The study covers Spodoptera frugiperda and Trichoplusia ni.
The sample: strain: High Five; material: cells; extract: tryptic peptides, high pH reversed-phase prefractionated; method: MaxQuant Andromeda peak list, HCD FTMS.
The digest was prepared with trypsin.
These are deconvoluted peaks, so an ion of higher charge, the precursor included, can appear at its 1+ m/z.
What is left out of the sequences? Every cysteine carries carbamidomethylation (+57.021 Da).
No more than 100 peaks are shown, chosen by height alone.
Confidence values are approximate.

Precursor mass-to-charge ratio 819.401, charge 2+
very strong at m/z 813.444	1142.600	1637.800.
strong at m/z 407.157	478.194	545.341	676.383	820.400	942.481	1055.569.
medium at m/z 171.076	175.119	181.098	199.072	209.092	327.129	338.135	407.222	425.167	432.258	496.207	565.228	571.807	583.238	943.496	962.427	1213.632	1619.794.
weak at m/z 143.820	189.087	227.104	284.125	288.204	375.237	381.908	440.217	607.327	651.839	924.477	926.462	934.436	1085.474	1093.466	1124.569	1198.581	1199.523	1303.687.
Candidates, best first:
- (-17.03)-QPESASLEHMLGSLR, 99%
Intensity explained: 83%
Bonds covered: 13 of 14
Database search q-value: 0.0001
Labelled peaks:
175.119 y1+
181.098 a2+
209.092 b2+
227.104 internal PE
288.204 y2+
338.135 b3+
375.237 y3+
407.157 b4-H2O+
407.222 y7++
425.167 b4+
432.258 y4+
478.194 b5-H2O+
496.207 b5+
545.341 y5+
565.228 b6-H2O+
571.807 y10++
583.238 b6+
607.327 y11++
676.383 y6+
813.444 y7+
924.477 y8-H2O+
942.481 y8+
962.427 b9+
1055.569 y9+
1093.466 b10+
1142.600 y10+
1213.632 y11+
1637.800 p+